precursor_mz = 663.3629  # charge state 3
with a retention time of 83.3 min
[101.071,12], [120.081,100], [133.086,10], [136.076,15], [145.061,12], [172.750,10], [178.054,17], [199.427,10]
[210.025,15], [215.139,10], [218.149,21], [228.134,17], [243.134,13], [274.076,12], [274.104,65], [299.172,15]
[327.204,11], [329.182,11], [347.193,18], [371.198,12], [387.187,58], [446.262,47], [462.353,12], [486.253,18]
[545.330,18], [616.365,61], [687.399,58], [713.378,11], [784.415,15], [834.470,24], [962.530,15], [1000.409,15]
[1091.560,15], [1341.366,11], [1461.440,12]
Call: SGELVVQALEQFAAVVEAK
Chance of being right: 99%
Also possible: none found
Mods: none
Calculated mass: 1987.0626 Da
Source protein: Very long-chain specific acyl-CoA dehydrogenase, mitochondrial (ACADVL, A0ABI7XNW4)
Protein positions: 560-578
Organism: Felis catus
Neutral mass: 1987.067 Da
Stretches of unproven order: S1-G2, V6-Q7, A18-K19
Peak annotations: 101.07: Q immonium, 120.08: F immonium, 145.06: b2, 215.14: int EL-28, 218.15: y2, 228.13: int VQ, 243.13: int EL, 274.10: b3, 299.17: int VQA, 327.20: int VVQ, 329.18: y3-18, 347.19: y3, 387.19: b4, 446.26: y4, 486.25: b5, 545.33: y5, 616.37: y6, 687.40: y7, 713.38: b7, 784.42: b8, 834.47: y8, 962.53: y9, 1091.56: y10

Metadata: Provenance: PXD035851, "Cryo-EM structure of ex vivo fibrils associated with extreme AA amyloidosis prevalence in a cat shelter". The analysed material came from Felis catus. AA amyloid fibrils were extracted post-mortem from the kidney of a domestic short hair cat that died of renal failure in a shelter with high AA amyloidosis prevalence. The fibril extract was analysed by cryo-EM for structure and by LC-MS/MS to identify the fibril protein (serum amyloid A). There is a single proteomics run and no comparison groups. Kidney amyloid fibrils extracted by collagenase digestion, Tris-EDTA homogenisation and water extraction; urea/DTT solubilised, alkylated, trypsin digested, C18 cleanup; nanoLC C18 70 min gradient, Q Exactive positive mode, top-10 HCD DDA. Experimental condition: strain: domestic short hair; material: kidney; health: AA amyloidosis with renal failure; setting: animal shelter. The sample was digested using trypsin. The measurements used Q Exactive as the mass spectrometer and HCD for fragmentation.